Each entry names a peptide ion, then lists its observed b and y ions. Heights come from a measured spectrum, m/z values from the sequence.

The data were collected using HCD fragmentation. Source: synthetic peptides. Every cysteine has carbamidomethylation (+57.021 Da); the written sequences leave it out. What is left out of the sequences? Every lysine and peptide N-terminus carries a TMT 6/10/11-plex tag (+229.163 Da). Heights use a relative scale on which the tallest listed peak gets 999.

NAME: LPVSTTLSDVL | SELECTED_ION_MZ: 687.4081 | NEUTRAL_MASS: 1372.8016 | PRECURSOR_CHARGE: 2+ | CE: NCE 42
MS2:
* 343.254  999 b1+
* 539.375  819 b3+
* 828.503  579 b6+
* 626.407  500 b4+
* 727.455  360 b5+
* 1143.646  200 b9+
* 231.170  140 y2+
* 440.307  90 b2+
* 941.587  80 b7+
* 132.102  60 y1+
* 1028.619  40 b8+
END

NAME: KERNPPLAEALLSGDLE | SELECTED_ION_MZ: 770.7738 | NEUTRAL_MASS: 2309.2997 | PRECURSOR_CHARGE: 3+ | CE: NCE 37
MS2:
* 782.964  999 b10++
* 747.446  649 b9++
* 839.506  539 b11++
* 1025.589  230 b15++
* 261.145  140 y2+
* 148.060  110 y1+
* 682.924  100 b8++
* 896.048  100 b12++
* 647.406  60 b7++
* 493.811  50 b4++
* 939.564  30 b13++
* 986.615  30 b4+
* 587.428  20 b1+
* 716.471  20 b2+
* 294.218  10 b1++
* 542.337  10 b5++
* 590.864  10 b6++
* 968.075  10 b14++
END

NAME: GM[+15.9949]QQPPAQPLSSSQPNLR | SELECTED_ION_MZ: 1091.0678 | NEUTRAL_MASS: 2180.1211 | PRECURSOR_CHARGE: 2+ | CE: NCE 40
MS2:
* 1491.791  999 y14+
* 1098.590  719 y10+
* 499.299  400 y4+
* 1394.739  360 y13+
* 690.344  240 b4+
* 175.119  230 y1+
* 287.192  220 b1+
* 627.357  210 y5+
* 801.421  150 y7+
* 888.453  150 y8+
* 746.399  140 y14++
* 1226.649  130 y11+
* 562.286  120 b3+
* 714.389  120 y6+
* 1297.686  120 y12+
* 434.227  80 b2+
* 1083.545  60 b8+
* 1619.850  60 y15+
* 288.203  50 y2+
* 1001.537  50 y9+
* 1747.909  50 y16+
* 787.397  20 b5+
* 955.487  20 b7+
* 697.873  10 y13++
* 874.458  10 y16++
END

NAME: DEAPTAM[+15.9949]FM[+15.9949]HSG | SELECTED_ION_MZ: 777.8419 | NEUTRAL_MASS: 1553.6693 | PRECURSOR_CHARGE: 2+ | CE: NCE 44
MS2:
* 545.277  999 b3+
* 474.240  689 b2+
* 814.414  509 b6+
* 345.197  400 b1+
* 743.377  390 b5+
* 300.130  290 y3+
* 642.330  80 b4+
* 961.450  70 b7+
* 1108.518  20 b8+
* 163.071  10 y2+
END

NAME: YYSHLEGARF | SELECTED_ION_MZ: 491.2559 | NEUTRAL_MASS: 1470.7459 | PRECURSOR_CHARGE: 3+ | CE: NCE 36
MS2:
* 643.329  999 b3+
* 579.289  529 y5+
* 692.373  460 y6+
* 556.297  450 b2+
* 450.246  300 y4+
* 393.234  280 b1+
* 390.698  130 b4++
* 780.388  120 b4+
* 166.086  50 y1+
* 415.219  50 y7++
* 829.432  50 y7+
* 540.272  30 b7++
* 916.464  30 y8+
* 1079.527  30 y9+
* 322.187  20 y2+
* 447.240  10 b5++
* 511.761  10 b6++
END

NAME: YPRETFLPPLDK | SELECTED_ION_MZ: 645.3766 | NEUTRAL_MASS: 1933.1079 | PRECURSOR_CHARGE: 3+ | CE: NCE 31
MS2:
* 399.750  999 y5++
* 568.819  529 b7++
* 798.492  460 y5+
* 701.440  440 y4+
* 617.345  360 b8++
* 1136.630  330 b7+
* 376.276  290 y1+
* 779.927  250 b11++
* 351.223  140 y4++
* 512.277  130 b6++
* 491.303  100 y2+
* 604.387  90 y3+
* 771.448  90 y11++
* 393.234  70 b1+
* 1023.546  60 b6+
* 722.414  50 b10++
* 388.219  40 b4++
* 665.871  40 b9++
* 323.697  30 b3++
* 438.742  30 b5++
* 722.922  30 y10++
* 911.576  30 y6+
* 456.292  10 y6++
* 1058.645  10 y7+
* 1159.692  10 y8+
END

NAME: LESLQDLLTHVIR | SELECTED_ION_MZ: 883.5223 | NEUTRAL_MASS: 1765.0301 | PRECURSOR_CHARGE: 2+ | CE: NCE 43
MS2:
* 915.498  999 b6+
* 851.546  759 y7+
* 175.119  609 y1+
* 472.297  519 b2+
* 343.254  509 b1+
* 559.329  470 b3+
* 1028.583  300 b7+
* 524.330  260 y4+
* 672.413  230 b4+
* 1141.667  200 b8+
* 800.472  170 b5+
* 1294.748  160 y11+
* 288.203  140 y2+
* 625.378  140 y5+
* 1242.714  140 b9+
* 387.271  130 y3+
* 1094.632  130 y9+
* 966.573  120 y8+
* 738.462  90 y6+
* 1423.790  80 y12+
* 1207.716  70 y10+
* 739.924  40 b11++
END

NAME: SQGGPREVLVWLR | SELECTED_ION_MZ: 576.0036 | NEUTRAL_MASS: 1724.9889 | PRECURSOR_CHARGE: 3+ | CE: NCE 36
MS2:
* 175.119  999 y1+
* 626.864  916 b10++
* 719.904  500 b11++
* 577.330  416 b9++
* 559.304  333 b4+
* 686.435  333 y5+
* 573.351  250 y4+
* 776.446  250 b12++
* 406.732  166 b6++
* 474.282  166 y3+
* 520.788  166 b8++
* 612.864  166 y10++
* 914.546  166 y7+
* 288.203  83 y2+
* 471.254  83 b7++
* 502.282  83 b3+
* 1252.721  83 b10+
END

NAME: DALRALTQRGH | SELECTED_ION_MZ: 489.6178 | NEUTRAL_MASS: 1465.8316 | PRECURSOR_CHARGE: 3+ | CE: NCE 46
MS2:
* 156.077  999 y1+
* 345.197  679 b1+
* 416.234  579 b2+
* 529.318  270 b3+
* 213.098  230 y2+
* 343.213  190 b4++
* 598.306  150 y5+
* 711.390  100 y6+
* 549.827  90 b8++
* 782.427  90 y7+
* 369.199  60 y3+
* 378.732  60 b5++
* 435.274  60 b6++
* 485.798  60 b7++
* 561.828  60 y10++
* 497.258  40 y4+
END

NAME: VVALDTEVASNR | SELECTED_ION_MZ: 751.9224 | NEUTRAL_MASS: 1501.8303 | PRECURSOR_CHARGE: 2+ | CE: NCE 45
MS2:
* 329.239  999 b1+
* 428.307  589 b2+
* 175.119  559 y1+
* 499.344  559 b3+
* 776.390  490 y7+
* 727.455  440 b5+
* 546.299  290 y5+
* 612.428  200 b4+
* 957.545  170 b7+
* 447.231  140 y4+
* 828.503  140 b6+
* 376.194  120 y3+
* 289.162  80 y2+
* 1075.538  60 y10+
* 675.342  50 y6+
* 891.417  50 y8+
* 1174.606  50 y11+
* 1004.501  40 y9+
END